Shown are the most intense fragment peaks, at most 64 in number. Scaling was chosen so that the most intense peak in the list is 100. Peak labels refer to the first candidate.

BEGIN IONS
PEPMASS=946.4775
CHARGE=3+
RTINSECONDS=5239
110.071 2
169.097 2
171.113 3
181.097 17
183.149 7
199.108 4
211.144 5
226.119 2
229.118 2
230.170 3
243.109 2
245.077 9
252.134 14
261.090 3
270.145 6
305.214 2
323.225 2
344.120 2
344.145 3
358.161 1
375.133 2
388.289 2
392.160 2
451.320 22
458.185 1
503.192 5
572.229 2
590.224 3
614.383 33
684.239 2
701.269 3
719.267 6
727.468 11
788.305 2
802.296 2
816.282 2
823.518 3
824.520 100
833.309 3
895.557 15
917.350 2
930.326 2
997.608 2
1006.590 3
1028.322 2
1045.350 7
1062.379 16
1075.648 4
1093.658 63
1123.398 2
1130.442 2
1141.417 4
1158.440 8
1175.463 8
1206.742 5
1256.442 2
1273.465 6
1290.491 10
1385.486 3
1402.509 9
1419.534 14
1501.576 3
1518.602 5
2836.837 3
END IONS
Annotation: 451.320 (y1), 614.383 (y2), 727.468 (y3), 824.520 (y4), 895.557 (y5), 1093.658 (y7), 1206.742 (y8), 261.090 (b2), 375.133 (b3), 503.192 (b4), 590.224 (b5), 719.267 (b6), 833.309 (b7), 1062.379 (b9), 1175.463 (b10), 1290.491 (b11), 1419.534 (b12), 1518.602 (b13), 1075.648 (y7-H2O), 816.282 (b7-NH3), 930.326 (b8-NH3), 1045.350 (b9-NH3), 1158.440 (b10-NH3), 1273.465 (b11-NH3), 1402.509 (b12-NH3), 1501.576 (b13-NH3), 169.097 (AP internal), 171.113 (PT-CO internal), 181.097 (PT-H2O internal), 183.149 (IP-CO internal), 199.108 (PT internal), 211.144 (IP internal), 229.118 (DI internal), 243.109 (NQ internal), 245.077 (DE internal), 252.134 (PTA-H2O internal), 270.145 (PTA internal), 344.120 (NND internal), 344.145 (DID internal), 358.161 (IDE internal), 458.185 (NDID internal), 305.214 (intact tag)
Best match: MENQSENNDIDEVIIPTAPLYK[+304.2071]
Match probability: 99%
Lower-ranked matches: none
Mods: a TMTpro tag on K22
Molecular formula: C117[13C]7H198N28[15N]2O43S
Theoretical neutral mass: 2836.4125 Da
Precursor mass error: -0.7 ppm
Matched intensity: 90%
Backbone bonds with an ion: 18 of 21
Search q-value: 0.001
Organism: Rattus norvegicus
Precursor neutral mass: 2836.411 Da
Residues the ladder does not order: M1-E2, N8-D9, P16-T17

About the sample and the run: Sample origin: Rattus norvegicus. The protease used was trypsin. The measurements were made on Q Exactive HF.